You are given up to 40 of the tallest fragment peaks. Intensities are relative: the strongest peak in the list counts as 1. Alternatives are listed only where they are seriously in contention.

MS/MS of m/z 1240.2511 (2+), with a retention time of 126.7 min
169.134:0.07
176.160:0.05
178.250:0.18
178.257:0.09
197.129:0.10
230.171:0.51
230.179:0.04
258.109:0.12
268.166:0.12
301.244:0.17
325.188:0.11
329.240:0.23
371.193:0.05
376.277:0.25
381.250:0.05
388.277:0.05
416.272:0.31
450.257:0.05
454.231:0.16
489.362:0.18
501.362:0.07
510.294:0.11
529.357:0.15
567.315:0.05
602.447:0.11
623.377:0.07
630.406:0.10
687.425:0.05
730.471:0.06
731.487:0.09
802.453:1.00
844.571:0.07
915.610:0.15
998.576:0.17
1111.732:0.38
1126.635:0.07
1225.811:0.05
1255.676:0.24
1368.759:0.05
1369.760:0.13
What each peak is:
169.13 → int PV-CO
197.13 → int PV
230.17 → cleaved tag
258.11 → int QE
268.17 → int PVA
301.24 → a1+
325.19 → int PVQ
329.24 → b1+
371.19 → int QEI
376.28 → y1+
381.25 → int IPVA
388.28 → a2+
416.27 → b2+
454.23 → int PVQE
489.36 → y2+
501.36 → a3+
510.29 → int PVALE
529.36 → b3+
567.32 → int PVQEI
602.45 → y3+
623.38 → int PVALEI
630.41 → b4+
687.43 → b5+
731.49 → y4+
802.45 → b6+
844.57 → y5+
915.61 → y6+
998.58 → b8+
1111.73 → y8+
1126.64 → b9+
1255.68 → b10+
1368.76 → b11+
Proposed sequence: [TMT6plex]-VSLTGDPVQEIPVALEILK[TMT6plex] - 0.99
Formula: C108[13C]8H197N23[15N]2O33
Calculated mass: 2478.4715 Da
Backbone bonds with an ion: 16 of 18
Protein: 4-hydroxy-3-methylbut-2-en-1-yl diphosphate synthase (flavodoxin) (ispG, B8FR29)
Protein's organism: Desulfitobacterium hafniense

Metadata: Taxon: Desulfitobacterium hafniense DCB-2. Sample conditions: strain: DCB-2; material: cells; extract: OFF-Gel peptide fraction; fraction: 01. Peptides were generated by digestion with trypsin. Instrument = Orbitrap Fusion Lumos; fragmentation = HCD.